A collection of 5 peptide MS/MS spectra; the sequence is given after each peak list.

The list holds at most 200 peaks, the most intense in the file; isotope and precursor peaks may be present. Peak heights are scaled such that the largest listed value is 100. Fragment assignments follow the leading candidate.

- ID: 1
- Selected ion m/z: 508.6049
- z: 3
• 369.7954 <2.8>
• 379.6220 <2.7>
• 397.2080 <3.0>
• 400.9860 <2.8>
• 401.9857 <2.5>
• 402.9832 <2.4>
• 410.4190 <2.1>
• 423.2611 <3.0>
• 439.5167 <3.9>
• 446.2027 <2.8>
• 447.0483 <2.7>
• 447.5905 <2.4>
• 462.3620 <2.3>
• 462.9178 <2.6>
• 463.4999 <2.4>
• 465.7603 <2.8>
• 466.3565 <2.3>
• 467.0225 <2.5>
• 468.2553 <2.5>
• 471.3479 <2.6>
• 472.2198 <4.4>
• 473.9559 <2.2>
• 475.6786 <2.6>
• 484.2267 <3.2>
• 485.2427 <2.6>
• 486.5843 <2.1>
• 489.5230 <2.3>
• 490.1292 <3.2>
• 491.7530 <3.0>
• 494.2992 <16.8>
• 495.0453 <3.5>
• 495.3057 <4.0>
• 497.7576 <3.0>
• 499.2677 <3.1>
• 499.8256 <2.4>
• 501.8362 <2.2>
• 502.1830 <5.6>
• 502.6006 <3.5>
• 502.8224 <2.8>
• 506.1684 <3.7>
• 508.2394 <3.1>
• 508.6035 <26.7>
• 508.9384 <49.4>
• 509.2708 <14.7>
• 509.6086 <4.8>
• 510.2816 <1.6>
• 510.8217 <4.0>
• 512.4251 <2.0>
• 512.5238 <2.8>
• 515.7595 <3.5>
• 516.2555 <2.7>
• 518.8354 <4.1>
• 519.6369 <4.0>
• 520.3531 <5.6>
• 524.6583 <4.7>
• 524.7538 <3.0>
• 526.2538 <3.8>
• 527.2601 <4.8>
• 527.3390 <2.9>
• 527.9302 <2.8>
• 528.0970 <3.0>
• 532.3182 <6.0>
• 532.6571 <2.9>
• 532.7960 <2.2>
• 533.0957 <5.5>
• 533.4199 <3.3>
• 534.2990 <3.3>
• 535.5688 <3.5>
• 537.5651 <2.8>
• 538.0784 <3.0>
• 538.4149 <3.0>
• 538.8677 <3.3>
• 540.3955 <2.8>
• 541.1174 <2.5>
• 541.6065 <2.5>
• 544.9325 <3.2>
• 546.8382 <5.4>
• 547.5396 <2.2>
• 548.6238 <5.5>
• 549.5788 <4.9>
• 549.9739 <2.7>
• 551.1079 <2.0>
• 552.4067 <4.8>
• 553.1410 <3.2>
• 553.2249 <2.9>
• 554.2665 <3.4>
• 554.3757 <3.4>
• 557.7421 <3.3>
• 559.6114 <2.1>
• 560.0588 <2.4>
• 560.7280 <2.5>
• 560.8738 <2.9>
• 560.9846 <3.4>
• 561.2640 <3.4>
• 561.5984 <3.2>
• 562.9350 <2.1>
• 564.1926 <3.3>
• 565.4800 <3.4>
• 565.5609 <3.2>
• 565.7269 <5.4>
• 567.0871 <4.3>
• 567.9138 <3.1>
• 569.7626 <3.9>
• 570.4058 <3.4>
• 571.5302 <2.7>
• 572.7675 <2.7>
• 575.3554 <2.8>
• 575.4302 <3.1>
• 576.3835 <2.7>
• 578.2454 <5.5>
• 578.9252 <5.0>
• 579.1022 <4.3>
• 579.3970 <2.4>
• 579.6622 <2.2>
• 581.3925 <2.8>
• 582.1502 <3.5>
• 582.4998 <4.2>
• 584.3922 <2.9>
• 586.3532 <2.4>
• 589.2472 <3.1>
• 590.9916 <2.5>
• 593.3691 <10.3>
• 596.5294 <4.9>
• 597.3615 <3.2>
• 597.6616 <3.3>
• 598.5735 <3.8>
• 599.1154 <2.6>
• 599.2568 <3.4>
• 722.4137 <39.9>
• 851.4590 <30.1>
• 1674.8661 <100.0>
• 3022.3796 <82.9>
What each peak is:
423.26: y3
494.30: y4
593.37: y5
722.41: y6
851.46: y7
397.21: b3
515.76: b8++
502.60: precursor-H2O+++
508.60: precursor+++
495.31: y4 13C
Assignment: MKHLYEEVAYLK (confident, 99%)

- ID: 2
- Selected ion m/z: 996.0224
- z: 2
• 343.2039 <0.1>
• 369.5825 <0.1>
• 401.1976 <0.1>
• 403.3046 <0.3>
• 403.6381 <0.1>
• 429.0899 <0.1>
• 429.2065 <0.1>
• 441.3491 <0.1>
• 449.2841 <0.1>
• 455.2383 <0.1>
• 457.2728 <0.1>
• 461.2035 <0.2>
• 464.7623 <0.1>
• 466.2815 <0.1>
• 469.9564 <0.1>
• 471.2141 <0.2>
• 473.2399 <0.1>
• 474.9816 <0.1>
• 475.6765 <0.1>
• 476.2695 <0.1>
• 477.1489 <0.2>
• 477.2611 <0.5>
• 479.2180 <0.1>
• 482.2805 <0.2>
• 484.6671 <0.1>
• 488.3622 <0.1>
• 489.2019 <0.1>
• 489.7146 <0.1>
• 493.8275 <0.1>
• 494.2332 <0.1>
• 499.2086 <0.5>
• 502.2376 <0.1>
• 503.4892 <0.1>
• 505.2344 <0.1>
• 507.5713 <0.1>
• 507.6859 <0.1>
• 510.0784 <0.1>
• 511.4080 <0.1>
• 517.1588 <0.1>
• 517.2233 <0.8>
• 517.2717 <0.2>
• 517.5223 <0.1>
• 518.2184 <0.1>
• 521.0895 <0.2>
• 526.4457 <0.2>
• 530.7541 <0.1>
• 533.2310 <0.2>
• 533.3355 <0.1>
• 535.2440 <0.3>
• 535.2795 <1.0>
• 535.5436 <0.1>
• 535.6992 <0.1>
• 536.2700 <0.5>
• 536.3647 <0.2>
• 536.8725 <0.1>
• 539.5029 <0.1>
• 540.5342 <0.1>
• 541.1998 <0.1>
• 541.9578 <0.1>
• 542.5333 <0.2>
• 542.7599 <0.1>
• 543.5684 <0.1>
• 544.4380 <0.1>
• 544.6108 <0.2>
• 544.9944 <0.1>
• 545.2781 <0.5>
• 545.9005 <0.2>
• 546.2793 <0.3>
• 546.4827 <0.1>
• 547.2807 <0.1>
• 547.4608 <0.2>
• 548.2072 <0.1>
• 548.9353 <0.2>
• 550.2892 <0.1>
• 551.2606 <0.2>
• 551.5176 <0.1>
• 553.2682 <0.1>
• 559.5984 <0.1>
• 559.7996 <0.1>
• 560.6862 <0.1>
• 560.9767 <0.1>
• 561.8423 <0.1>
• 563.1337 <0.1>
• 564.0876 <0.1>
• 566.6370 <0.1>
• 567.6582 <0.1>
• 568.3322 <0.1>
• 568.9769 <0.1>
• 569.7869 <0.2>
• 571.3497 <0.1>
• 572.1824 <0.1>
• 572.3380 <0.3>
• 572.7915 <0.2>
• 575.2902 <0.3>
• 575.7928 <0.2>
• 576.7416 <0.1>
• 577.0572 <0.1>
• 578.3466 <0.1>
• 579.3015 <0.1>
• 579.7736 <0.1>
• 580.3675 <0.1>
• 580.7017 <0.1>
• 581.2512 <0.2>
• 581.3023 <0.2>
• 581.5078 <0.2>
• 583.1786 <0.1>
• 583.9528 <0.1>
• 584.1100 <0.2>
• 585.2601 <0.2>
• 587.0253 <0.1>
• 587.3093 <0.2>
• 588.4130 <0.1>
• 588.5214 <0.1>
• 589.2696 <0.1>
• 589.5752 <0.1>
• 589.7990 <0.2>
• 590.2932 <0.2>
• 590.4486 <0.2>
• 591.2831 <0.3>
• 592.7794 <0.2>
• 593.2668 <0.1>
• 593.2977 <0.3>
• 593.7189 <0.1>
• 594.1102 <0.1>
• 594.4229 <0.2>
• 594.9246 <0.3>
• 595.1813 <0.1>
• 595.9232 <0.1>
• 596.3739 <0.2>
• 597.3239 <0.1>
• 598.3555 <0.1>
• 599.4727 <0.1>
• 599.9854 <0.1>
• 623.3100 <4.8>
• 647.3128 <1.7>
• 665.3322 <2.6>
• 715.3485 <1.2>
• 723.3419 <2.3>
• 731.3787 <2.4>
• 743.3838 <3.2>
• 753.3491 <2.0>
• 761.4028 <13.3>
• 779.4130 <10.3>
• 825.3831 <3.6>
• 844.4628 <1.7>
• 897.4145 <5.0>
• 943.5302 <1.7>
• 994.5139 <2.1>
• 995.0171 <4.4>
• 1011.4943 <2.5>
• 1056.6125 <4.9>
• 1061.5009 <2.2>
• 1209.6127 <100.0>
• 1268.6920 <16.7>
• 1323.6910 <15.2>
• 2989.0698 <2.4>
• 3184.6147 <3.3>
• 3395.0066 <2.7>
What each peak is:
545.28: y6
731.38: y8
844.46: y9
943.53: y10
1056.61: y11
1268.69: y13
723.34: b6
591.28: b5-H2O
743.38: b14-H2O++
546.28: y6 13C
547.28: y6 13C2
Assignment: TIQEHNPDIVISVGQAGGR (fairly confident, 90%)

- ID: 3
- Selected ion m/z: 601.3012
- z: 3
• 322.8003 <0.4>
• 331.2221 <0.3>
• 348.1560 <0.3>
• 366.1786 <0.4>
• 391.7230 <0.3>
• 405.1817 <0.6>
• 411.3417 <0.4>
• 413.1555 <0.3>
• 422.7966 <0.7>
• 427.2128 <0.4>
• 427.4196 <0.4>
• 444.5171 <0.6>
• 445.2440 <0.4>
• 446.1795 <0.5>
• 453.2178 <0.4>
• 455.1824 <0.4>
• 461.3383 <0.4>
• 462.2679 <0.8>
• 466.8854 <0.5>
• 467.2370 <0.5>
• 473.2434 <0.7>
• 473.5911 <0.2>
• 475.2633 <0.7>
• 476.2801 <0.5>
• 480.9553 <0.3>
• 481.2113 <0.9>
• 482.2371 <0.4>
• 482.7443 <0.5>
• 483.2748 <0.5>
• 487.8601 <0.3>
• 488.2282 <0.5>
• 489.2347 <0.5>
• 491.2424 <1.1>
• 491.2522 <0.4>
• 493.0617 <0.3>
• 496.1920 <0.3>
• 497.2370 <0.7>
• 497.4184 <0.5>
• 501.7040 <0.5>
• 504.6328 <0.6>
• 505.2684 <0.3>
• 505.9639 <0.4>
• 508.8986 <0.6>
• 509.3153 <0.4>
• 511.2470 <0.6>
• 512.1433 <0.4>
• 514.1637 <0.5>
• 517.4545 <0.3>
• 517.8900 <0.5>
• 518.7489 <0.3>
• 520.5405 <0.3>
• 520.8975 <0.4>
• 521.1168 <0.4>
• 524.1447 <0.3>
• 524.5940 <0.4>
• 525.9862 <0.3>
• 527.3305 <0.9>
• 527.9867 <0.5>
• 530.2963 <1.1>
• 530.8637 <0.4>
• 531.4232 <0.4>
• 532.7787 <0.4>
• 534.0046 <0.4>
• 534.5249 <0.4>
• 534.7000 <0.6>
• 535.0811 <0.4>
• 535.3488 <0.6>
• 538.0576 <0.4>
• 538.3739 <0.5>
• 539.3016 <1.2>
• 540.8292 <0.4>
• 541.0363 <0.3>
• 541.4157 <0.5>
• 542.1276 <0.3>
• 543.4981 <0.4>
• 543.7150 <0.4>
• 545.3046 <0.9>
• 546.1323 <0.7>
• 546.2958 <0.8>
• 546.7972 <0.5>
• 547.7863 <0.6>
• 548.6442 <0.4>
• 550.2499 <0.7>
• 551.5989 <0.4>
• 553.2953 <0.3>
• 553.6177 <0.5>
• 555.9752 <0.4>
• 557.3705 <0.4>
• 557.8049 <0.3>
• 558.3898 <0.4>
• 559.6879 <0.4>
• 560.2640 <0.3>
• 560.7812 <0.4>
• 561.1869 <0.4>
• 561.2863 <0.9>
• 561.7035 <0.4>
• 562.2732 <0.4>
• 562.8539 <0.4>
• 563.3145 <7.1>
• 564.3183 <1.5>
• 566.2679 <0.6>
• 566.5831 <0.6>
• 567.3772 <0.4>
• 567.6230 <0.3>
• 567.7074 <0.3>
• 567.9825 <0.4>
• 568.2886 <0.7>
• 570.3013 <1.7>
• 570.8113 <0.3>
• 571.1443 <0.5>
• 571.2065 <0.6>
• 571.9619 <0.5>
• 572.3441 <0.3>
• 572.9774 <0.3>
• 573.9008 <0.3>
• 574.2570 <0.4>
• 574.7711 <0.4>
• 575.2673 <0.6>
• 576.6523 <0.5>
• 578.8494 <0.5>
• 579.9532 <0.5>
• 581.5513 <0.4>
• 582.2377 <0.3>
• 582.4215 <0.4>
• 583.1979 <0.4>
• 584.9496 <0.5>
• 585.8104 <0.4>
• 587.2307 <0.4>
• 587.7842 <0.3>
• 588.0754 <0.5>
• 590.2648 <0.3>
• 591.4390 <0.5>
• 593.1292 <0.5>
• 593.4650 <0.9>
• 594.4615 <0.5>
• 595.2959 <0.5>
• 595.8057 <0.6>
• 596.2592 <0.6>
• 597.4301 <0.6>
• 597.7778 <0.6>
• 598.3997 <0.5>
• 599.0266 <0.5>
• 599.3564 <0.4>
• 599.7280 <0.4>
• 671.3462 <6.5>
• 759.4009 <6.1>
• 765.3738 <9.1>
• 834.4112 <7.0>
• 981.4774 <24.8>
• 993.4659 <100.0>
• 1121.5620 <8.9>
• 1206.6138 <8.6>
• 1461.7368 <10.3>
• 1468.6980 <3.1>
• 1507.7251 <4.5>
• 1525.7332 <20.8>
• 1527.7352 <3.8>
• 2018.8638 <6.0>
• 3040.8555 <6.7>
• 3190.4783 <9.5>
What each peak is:
462.27: y4
563.31: y5
765.37: y7
993.47: y9
497.24: y9++
1121.56: y10
561.29: y10++
1525.73: y14
481.21: b4
445.24: y4-NH3
545.30: y5-H2O
488.23: y9-H2O++
1461.74: y14-CH4SO
1507.73: y14-H2O
530.30: b5-CH4SO
453.22: a4
595.30: precursor-H2O+++
348.16: int M[Oxidation]IS
405.18: int GM[Oxidation]IS
564.32: y5 13C
Assignment: LYGM[Oxidation]ISKPMSDTSTVR (fairly confident, 90%)

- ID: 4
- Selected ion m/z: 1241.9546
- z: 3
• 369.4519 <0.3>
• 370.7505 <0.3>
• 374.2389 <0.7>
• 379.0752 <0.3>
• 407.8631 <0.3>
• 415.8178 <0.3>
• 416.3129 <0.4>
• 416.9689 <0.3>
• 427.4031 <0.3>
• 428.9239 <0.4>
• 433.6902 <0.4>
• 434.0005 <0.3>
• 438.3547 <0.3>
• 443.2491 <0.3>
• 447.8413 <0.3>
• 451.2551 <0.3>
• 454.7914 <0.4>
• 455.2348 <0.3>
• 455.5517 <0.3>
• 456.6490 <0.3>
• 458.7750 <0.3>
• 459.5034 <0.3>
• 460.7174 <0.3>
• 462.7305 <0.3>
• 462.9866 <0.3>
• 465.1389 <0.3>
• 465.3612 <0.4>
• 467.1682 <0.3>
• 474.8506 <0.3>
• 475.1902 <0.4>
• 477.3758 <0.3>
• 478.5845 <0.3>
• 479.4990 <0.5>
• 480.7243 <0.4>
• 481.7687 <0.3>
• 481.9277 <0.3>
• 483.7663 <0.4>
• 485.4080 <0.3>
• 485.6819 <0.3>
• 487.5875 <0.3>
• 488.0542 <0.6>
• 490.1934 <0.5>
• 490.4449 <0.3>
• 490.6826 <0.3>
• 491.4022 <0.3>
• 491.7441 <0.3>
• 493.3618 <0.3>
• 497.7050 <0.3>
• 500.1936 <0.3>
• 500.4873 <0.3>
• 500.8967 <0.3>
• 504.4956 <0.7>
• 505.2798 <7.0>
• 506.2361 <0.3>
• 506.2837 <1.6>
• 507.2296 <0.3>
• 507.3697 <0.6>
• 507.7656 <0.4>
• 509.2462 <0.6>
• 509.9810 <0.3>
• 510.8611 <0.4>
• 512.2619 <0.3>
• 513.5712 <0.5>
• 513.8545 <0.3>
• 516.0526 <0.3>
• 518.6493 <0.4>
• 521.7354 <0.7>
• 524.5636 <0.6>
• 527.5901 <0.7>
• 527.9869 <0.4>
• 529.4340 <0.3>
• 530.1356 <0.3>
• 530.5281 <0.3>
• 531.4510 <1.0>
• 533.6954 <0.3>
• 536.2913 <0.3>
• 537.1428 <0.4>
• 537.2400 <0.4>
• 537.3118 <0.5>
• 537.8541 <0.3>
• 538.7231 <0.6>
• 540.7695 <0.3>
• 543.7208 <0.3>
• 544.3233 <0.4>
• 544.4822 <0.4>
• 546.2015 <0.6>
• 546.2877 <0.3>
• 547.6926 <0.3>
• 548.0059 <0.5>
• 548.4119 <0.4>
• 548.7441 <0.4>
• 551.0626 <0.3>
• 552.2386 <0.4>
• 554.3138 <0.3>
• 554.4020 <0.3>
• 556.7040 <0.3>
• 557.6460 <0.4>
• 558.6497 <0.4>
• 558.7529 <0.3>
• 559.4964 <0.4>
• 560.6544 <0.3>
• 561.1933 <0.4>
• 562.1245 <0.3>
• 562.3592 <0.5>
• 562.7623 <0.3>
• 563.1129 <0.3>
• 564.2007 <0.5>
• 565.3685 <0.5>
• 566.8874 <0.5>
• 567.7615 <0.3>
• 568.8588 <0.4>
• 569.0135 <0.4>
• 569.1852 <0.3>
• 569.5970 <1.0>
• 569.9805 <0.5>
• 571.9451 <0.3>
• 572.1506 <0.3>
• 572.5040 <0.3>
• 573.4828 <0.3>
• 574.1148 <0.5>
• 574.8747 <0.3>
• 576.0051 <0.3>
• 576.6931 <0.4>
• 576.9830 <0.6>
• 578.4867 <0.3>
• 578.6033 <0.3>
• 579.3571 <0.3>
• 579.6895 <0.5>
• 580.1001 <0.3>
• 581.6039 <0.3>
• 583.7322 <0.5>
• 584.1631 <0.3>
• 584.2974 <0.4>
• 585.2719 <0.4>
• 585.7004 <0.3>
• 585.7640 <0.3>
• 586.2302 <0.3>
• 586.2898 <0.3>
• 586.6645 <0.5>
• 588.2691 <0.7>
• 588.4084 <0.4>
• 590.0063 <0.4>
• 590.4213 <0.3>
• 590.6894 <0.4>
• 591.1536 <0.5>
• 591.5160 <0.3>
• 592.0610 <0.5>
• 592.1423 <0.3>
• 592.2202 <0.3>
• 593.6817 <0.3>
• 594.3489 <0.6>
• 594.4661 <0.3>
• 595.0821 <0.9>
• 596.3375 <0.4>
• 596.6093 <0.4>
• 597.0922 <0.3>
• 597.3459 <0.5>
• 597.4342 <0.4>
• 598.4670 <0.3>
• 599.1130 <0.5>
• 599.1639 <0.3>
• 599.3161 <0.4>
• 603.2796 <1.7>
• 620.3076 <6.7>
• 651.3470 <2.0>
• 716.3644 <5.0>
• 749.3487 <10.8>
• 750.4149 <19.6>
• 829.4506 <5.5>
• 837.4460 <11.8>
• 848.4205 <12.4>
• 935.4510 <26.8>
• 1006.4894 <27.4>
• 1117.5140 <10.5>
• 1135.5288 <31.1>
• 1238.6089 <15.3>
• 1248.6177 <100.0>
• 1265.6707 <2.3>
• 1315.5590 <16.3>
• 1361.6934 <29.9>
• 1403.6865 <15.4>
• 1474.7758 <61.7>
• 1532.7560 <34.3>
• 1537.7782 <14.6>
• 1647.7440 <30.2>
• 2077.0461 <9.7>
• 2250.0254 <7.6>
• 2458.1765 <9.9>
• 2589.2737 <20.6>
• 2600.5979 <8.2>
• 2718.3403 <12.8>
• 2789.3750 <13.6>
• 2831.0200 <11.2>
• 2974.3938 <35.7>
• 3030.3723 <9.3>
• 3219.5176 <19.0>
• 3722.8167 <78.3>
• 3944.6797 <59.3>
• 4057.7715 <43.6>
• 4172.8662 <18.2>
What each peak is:
374.24: y3
505.28: y4
620.31: y5
749.35: y6
848.42: y7
935.45: y8
1006.49: y9
1135.53: y10
1248.62: y11
1361.69: y12
1474.78: y13
2077.05: y18
2974.39: y26
651.35: b6
750.41: b7
837.45: b8
1403.69: b13
1647.74: b15
2250.03: b20
1238.61: b22++
2589.27: b23
2718.34: b24
2789.38: b25
3219.52: b29
603.28: y5-NH3
1117.51: y10-H2O
2458.18: b22-H2O
443.25: int EILS
490.19: int KDMD
506.28: y4 13C
Assignment: AEILSHVSSTTNYEDLKDMDLIIEASVEDMNIK (fairly confident, 90%)

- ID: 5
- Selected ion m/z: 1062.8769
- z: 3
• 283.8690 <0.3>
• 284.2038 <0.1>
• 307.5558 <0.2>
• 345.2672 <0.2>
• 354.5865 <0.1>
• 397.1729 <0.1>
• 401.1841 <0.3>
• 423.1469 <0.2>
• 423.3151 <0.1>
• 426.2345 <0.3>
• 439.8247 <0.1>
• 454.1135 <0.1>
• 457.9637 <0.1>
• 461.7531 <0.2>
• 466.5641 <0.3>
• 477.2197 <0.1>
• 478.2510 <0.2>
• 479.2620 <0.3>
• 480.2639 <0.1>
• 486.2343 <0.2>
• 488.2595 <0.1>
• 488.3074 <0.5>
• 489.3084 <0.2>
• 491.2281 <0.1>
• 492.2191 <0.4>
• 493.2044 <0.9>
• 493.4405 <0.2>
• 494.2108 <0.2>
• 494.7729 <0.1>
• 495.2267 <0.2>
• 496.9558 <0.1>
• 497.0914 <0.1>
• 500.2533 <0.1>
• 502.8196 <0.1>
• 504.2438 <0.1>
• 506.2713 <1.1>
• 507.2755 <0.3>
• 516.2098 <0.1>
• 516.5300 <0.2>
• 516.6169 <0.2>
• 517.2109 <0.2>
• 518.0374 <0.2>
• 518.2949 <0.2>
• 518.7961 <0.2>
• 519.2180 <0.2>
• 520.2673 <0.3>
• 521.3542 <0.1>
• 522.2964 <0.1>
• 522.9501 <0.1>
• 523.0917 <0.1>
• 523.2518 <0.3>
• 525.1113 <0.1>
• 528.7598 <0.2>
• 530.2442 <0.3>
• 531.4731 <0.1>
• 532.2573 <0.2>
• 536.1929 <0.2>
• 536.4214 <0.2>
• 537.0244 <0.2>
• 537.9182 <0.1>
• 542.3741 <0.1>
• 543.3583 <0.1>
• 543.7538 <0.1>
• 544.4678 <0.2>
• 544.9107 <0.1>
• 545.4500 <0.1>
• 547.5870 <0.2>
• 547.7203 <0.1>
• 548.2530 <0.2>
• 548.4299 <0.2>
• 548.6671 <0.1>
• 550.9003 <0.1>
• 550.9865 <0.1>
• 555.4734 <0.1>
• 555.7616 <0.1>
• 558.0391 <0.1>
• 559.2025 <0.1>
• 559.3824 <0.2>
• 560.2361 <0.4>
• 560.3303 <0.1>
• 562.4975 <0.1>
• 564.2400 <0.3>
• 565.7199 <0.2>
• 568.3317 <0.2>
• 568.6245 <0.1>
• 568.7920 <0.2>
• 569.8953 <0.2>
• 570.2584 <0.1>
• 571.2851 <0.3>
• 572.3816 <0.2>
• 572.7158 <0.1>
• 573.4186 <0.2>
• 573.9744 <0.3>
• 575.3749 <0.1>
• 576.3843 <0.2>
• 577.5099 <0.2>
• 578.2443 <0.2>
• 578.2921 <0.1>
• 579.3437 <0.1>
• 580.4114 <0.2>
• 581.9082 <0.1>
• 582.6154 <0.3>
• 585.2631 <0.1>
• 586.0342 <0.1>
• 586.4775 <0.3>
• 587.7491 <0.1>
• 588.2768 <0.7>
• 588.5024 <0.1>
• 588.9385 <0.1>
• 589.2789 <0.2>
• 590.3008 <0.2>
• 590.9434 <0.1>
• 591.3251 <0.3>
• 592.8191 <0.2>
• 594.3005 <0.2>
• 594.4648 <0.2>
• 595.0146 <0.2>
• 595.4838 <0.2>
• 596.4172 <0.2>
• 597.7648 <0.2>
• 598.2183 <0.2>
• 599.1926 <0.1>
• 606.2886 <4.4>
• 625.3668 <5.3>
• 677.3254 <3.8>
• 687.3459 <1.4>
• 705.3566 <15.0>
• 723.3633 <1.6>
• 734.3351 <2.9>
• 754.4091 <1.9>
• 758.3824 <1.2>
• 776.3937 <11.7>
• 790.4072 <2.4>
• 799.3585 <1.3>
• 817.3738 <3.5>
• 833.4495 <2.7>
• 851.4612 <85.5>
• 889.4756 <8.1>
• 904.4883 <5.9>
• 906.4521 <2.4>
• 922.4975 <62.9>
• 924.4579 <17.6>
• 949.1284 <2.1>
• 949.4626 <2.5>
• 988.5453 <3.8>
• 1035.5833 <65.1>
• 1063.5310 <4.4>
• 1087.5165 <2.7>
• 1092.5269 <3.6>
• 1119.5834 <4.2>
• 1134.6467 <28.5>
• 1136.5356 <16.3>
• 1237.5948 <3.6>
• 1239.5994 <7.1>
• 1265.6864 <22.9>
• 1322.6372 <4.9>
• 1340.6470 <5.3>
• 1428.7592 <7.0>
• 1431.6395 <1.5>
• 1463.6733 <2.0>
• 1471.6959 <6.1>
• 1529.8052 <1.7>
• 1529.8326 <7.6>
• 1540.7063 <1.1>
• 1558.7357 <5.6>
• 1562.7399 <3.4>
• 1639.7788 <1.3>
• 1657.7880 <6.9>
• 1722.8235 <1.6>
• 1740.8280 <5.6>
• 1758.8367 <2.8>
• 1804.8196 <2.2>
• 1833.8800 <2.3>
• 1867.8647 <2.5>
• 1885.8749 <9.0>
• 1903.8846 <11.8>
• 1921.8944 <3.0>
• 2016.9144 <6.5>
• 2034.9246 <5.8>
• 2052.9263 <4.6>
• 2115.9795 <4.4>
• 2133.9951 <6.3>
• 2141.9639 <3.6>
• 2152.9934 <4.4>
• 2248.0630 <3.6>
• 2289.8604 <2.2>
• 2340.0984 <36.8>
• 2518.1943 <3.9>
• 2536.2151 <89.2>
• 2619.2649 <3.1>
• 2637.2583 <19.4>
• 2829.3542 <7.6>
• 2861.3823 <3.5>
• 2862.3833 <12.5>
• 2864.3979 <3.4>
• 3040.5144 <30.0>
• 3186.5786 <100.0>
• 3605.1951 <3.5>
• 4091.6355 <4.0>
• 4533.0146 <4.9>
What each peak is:
488.31: y4
625.37: y5
754.41: y6
851.46: y7
426.23: y7++
922.50: y8
461.75: y8++
1035.58: y9
518.29: y9++
1134.65: y10
1265.69: y11
1428.76: y12
1529.81: y13
924.46: b8
1136.54: b10
1237.59: b11
1558.74: b14
1657.79: b15
1758.84: b16
1921.89: b17
2052.93: b18
3040.51: b27
833.45: y7-H2O
904.49: y8-H2O
401.18: b4-H2O
548.25: b5-H2O
906.45: b8-H2O
1540.71: b14-H2O
1639.78: b15-H2O
1740.83: b16-H2O
1903.88: b17-H2O
2034.92: b18-H2O
2134.00: b19-H2O
2248.06: b20-NH3
3186.58: precursor
479.26: int HELV
493.20: int PEHE
495.23: int VTYM
506.27: int FTTR
578.24: int PDTTY
606.29: int PEHEL
705.36: int PEHELV
480.26: int HELV 13C
489.31: y4 13C
494.21: int PEHE 13C
507.28: int FTTR 13C
518.80: y9++ 13C
Assignment: SMTVFTTRPDTTYGVTYMVLAPEHELVK (confident, 99%)

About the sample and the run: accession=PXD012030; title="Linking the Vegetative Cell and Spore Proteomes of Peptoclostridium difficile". In terms of species, the sample is from Clostridioides difficile 630. Conditions of this sample: strain: 630; method: 15N metabolic labelling; ZIC-HILIC fractionation; nanoLC FT-ICR MS/MS. The digesting enzyme was trypsin.